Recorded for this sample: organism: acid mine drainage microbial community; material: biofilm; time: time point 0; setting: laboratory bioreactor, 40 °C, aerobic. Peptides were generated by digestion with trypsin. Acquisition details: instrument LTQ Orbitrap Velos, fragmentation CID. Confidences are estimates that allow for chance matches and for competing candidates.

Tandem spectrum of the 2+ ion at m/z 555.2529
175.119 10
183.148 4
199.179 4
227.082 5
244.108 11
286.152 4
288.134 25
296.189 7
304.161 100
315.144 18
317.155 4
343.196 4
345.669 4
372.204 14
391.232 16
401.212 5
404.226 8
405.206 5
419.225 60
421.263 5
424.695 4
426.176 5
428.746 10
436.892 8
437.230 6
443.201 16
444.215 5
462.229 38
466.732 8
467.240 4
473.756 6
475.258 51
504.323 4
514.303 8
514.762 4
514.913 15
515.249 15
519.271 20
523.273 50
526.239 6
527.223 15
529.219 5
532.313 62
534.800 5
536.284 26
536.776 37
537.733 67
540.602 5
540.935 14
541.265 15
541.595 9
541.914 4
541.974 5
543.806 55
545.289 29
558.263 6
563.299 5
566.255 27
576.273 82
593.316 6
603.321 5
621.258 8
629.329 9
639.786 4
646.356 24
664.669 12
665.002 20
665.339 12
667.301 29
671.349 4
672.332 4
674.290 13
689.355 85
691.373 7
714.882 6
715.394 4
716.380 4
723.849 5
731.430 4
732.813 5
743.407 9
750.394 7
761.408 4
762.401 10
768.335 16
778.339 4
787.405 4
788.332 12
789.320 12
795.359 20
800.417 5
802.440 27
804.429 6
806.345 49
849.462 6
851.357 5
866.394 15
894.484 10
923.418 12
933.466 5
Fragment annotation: 175.12 y1 +R | 304.16 y2 +E | 566.26 y4 +FD | 667.30 y5 +T | 795.36 y6 +Q | 866.39 y7 +A | 923.42 y8 +G | 244.11 b2 +WG | 315.14 b3 +A | 443.20 b4 +Q | 806.35 b7 +TFD | 286.15 y2-18 | 778.34 y6-17 | 424.70 y7-18^2 | 426.18 b4-17 | 526.24 b5-18 | 527.22 b5-17 | 674.29 b6-17 | 788.33 b7-18 | 789.32 b7-17
Peptide: WGAQTFDER
Reliability: almost certain, 99%
Error: -2.3 ppm
Matched intensity: 24%
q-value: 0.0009
Observed mass: 1108.491 Da
Residues the ladder does not order: F6-D7